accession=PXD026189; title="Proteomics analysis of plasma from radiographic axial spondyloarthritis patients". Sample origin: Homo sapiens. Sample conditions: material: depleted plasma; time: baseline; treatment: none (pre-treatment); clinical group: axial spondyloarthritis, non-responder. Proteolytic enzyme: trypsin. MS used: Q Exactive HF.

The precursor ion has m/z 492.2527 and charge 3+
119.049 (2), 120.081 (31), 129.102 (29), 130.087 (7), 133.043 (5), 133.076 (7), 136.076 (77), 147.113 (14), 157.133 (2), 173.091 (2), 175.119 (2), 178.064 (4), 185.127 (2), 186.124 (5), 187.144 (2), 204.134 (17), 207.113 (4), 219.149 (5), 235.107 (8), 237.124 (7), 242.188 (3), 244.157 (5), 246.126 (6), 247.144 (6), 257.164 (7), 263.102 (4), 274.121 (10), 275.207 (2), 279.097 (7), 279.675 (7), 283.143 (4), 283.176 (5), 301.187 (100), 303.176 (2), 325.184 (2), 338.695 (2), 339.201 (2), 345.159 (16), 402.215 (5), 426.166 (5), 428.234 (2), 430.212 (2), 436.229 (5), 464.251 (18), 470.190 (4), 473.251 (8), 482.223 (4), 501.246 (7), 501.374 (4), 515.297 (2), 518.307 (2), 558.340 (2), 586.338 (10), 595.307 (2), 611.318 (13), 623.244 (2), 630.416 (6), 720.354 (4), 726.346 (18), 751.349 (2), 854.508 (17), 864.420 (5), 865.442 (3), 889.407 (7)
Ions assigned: 147.11 [y1 +K], 204.13 [y2 +G], 301.19 [y3 +P], 464.25 [y4 +Y], 611.32 [y5 +F], 726.35 [y6 +D], 889.41 [y7 +Y], 242.19 [b2 +LK], 402.22 [b3 +C[+57.0215]], 515.30 [b4 +L], 586.34 [b5 +A], 864.42 [b7 +YD], 129.10 [y1-18], 130.09 [y1-17], 186.12 [y2-18], 283.18 [y3-18], 558.34 [a5], 157.13 [int(LA-28)], 185.13 [int(LA)], 207.11 [int(AY-28)], 235.11 [int(AY)], 246.13 [int(C[+57.0215]L-28)], 263.10 [int(DF)], 274.12 [int(C[+57.0215]L)], 279.10 [int(YD)], 345.16 [int(C[+57.0215]LA)], 426.17 [int(YDF)], 473.25 [int(KC[+57.0215]LA)], 120.08 [Imm-F], 133.04 [Imm-C(cam)], 136.08 [Imm-Y]
Potential peptides: {"LKC[+57.0215]LAYDFYPGK": "high"}
Chemical formula: C70H103N15O18S | Mass error: +2.5 ppm | Explained intensity: 76% | From protein: Zinc-alpha-2-glycoprotein (AZGP1, P25311) | Residues: 223-234 | Order not fixed by the main ion series: L1-K2